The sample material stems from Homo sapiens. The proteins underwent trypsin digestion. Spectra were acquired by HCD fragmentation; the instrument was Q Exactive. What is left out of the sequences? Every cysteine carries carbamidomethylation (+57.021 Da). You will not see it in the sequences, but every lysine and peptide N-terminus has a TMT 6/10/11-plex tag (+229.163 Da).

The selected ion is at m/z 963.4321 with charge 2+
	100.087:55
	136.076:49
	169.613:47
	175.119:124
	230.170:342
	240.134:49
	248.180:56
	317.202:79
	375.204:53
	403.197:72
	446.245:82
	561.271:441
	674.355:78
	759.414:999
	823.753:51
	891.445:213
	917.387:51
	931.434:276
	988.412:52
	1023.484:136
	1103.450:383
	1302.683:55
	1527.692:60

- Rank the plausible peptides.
  SEDIY(ph)ADPAAYVM(ox)R (confident)

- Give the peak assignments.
  136.076: imm Y, 175.119: y1, 230.170: whole tag, 240.134: int. PAA, 317.202: b1, 403.197: int. PAAY, 446.245: b2, 561.271: b3, 674.355: b4, 759.414: y7-CH4SO, 917.387: b5, 931.434: parent-CH4SO 2+, 1103.450: b7

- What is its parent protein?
  Pleckstrin homology domain-containing family A member 6 (PLEKHA6, Q9Y2H5), residues 488 to 501.